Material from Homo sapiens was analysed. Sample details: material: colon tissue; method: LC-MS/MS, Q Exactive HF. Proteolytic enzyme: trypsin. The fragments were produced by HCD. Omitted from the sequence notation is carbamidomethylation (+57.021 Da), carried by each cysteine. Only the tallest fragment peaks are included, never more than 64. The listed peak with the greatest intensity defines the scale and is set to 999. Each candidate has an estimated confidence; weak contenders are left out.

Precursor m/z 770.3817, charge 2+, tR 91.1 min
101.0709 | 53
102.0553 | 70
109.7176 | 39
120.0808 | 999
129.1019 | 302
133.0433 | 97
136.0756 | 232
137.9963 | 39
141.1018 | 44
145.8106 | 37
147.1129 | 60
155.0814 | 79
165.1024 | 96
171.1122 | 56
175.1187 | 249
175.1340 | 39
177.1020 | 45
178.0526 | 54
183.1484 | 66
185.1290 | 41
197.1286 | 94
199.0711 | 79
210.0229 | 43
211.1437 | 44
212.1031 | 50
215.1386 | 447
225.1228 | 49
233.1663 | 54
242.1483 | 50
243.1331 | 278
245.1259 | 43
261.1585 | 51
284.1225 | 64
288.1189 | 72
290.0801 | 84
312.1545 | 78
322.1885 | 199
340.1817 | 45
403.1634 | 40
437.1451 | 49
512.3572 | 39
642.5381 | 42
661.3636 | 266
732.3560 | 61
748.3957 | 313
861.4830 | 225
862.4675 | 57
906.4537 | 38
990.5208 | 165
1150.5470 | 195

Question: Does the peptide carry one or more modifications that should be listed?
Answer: No modification to report.

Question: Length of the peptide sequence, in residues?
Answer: It has 12 residues.

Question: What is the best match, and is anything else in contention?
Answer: ELFCELSPLEFR (prob. 99%)

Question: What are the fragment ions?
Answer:
  102.0553 a1
  120.0808 F immonium
  133.0433 C(cam) immonium
  175.1187 y1
  183.1484 int. PL-CO
  211.1437 int. PL
  215.1386 a2
  225.1228 b2-H2O
  233.1663 int. LF-CO
  243.1331 b2
  261.1585 int. LF
  290.0801 int. CE
  322.1885 y2
  403.1634 int. CEL
  437.1451 int. FCE
  661.3636 y5
  748.3957 y6
  861.4830 y7
  990.5208 y8
  1150.5470 y9

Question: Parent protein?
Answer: Pleckstrin homology domain-containing family M member 1 (PLEKHM1, Q9Y4G2), residues 552 to 563.